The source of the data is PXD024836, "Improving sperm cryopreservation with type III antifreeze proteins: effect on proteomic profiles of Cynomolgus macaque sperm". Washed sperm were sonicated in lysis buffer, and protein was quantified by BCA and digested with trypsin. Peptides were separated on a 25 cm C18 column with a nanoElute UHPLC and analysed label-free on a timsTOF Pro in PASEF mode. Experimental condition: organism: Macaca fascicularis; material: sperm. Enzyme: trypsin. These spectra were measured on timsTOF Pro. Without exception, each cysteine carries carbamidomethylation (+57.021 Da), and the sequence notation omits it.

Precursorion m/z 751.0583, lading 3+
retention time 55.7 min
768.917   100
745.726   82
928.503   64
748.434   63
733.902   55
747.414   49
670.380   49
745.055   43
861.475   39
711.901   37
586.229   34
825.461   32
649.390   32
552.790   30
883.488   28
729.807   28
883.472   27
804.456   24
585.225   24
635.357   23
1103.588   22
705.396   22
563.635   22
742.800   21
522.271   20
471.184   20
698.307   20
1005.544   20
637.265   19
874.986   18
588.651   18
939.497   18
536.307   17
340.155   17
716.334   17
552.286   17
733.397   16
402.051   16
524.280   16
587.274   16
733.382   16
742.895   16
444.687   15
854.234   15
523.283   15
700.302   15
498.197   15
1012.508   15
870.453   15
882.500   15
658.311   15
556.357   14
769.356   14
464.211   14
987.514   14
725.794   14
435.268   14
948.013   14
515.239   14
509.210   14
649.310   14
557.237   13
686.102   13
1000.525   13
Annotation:
mz,ion
522.271,y(4)
635.357,y(5) +L
748.434,y(6) +L
733.397,y(13)^2+
768.917,y(14)^2+ +A
825.461,y(15)^2+ +I
882.500,y(16)^2+ +N
948.013,y(17)^2+ +M
939.497,y(17)-NH3^2+
340.155,b(3)-NH3
471.184,b(4)-NH3
585.225,b(5)-NH3
698.307,b(6)-NH3
769.356,b(7)-NH3
745.055,precursor-H2O^3+
ID: QDLMNIAGTTLSSK(+43.01)LLTHHK
P(correct): 0.35
Observed mass: 2250.153 Da